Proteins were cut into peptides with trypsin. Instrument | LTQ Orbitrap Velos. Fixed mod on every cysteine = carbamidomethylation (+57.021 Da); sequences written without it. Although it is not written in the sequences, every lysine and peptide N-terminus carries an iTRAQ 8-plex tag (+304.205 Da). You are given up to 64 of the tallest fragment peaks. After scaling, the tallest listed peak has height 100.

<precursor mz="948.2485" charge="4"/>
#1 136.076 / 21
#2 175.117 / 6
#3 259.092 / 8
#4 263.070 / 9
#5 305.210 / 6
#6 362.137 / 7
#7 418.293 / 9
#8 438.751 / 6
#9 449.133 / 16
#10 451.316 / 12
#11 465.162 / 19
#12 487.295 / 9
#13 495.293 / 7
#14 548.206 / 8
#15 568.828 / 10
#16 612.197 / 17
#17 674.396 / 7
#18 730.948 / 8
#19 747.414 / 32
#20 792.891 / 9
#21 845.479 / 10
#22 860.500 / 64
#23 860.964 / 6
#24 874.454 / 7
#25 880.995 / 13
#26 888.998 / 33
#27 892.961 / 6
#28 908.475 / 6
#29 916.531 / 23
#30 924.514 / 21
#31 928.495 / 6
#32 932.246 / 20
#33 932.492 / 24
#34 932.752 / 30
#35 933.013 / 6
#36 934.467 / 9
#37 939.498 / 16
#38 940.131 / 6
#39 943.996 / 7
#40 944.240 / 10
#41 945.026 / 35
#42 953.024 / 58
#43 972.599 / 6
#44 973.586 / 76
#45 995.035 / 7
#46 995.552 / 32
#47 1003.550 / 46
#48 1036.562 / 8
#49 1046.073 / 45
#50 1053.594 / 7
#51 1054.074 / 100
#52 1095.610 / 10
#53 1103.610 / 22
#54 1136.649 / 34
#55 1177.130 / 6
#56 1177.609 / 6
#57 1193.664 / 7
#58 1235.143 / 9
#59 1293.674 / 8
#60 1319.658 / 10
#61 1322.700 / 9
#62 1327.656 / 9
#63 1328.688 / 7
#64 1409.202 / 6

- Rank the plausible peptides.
  LAEEIIYGEDM(diox)VTTGASNDIQQVANIAKR
Confidence in the match: fairly high, 90%

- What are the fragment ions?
  136.08 = Y immonium, 175.12 = y1, 305.21 = tag ion, 418.29 = b1, 465.16 = int. YGED, 747.41 = b4, 860.50 = b5, 881.00 = y13^2+, 916.53 = y14^2+, 944.00 = prec-NH3^4+, 944.24 = prec-NH3^4+ iso1, 945.03 = y15^2+, 973.59 = b6, 995.55 = y16^2+, 1046.07 = y17^2+, 1095.61 = y18^2+, 1136.65 = b7, 1177.13 = y19^2+, 1193.66 = b8, 1322.70 = b9, 1327.66 = y22^2+, 1409.20 = y23^2+